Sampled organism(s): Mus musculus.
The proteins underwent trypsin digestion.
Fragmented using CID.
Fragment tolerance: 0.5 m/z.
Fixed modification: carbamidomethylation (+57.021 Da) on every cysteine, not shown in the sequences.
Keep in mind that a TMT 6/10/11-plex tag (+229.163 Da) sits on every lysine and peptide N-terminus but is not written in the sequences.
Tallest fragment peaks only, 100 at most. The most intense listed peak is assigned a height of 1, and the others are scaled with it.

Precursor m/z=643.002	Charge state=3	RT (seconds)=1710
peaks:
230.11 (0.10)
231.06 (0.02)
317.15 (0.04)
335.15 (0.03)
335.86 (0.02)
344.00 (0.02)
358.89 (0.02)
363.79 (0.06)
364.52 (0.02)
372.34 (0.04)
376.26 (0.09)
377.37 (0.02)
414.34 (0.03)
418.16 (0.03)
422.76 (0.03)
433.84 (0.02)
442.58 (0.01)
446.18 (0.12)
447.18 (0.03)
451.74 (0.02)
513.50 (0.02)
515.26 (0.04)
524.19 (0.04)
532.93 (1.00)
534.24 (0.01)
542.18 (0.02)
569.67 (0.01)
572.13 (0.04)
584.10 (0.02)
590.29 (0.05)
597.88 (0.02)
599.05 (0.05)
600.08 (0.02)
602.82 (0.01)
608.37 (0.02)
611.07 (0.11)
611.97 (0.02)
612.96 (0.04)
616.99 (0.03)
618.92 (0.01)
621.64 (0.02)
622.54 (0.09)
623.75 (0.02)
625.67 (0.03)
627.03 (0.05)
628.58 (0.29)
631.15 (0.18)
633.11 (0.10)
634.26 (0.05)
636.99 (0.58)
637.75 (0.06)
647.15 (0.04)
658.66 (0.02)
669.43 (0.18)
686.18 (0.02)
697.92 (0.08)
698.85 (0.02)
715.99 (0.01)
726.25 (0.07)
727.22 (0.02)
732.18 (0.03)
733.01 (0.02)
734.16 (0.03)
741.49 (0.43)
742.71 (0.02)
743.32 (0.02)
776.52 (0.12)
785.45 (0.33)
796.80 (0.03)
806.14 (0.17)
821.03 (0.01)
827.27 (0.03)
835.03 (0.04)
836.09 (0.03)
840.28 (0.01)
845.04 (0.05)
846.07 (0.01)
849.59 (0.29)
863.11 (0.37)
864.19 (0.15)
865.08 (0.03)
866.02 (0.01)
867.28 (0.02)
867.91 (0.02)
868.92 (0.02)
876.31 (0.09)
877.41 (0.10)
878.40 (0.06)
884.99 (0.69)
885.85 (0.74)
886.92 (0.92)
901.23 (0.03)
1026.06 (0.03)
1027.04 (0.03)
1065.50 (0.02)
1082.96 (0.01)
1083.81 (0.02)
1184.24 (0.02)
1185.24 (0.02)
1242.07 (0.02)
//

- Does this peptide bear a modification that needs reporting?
  Modifications to report: none.

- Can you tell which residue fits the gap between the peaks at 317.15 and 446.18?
  A difference of 129.03 is observed; it matches glutamate (E), residue mass 129.04.

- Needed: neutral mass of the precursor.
  Neutral mass: 1925.984 Da; formula: (m/z − 1.00728) × 3.

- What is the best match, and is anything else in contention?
  1. SESGGSEYGTGPGRK (confident)

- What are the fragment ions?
  - 317.15: b1
- 376.26: y1
- 377.37: y1 13C
- 418.16: a2
- 446.18: b2
- 447.18: b2 13C
- 532.93: y8^2
- 590.29: b4
- 636.99: precursor-18^3
- 647.15: b5
- 697.92: y12^2
- 734.16: b6
- 741.49: y13^2
- 776.52: b14^2
- 806.14: y14^2
- 863.11: b7
- 864.19: b7 13C

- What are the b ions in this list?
  b1, b2, b4, b5, b6, b7 and b14.

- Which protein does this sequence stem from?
  Chromodomain helicase DNA binding protein 3 (Chd3, B1AR17), residues 140 to 154.